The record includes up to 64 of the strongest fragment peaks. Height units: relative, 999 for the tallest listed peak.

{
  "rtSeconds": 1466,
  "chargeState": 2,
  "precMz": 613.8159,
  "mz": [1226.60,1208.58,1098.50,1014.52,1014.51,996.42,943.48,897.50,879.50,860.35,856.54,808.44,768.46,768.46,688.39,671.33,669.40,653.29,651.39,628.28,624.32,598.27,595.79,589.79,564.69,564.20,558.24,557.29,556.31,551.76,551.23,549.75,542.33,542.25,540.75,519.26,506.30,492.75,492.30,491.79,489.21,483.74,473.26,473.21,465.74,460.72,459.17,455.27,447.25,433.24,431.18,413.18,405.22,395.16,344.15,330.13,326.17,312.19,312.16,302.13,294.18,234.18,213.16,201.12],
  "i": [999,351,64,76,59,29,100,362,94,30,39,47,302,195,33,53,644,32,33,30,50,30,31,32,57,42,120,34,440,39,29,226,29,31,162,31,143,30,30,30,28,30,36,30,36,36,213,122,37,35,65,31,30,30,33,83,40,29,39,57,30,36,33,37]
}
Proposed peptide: DDVEVITPNPK
P(correct): 99%
PTMs: none; Molecular formula: C53H87N13O20; Monoisotopic mass: 1225.6190 Da; Precursor mass error: -1.5 ppm; Intensity explained: 40%; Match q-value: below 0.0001; Neutral mass: 1225.617 Da; Residues whose order the peaks leave open: D1-V3, P8-K11
Explained peaks:
294.18 → int ITP-18
302.13 → a3
312.19 → int ITP
330.13 → b3
344.15 → int DVE
431.18 → a4
455.27 → y4
459.17 → b4
556.31 → y5
558.24 → b5
651.39 → y6-18
669.40 → y6
671.33 → b6
768.46 → y7
879.50 → y8-18
897.50 → y8

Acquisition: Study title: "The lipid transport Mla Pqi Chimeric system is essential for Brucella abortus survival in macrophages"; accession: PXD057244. This sample is of Brucella abortus origin. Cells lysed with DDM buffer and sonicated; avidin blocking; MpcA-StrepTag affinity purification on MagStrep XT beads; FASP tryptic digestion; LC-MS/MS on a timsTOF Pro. Sample details: material: cell lysate; extract: Strep-tag affinity pull-down of MpcA (MagStrep XT beads). The proteins were cleaved with trypsin. Spectra were acquired on timsTOF Pro.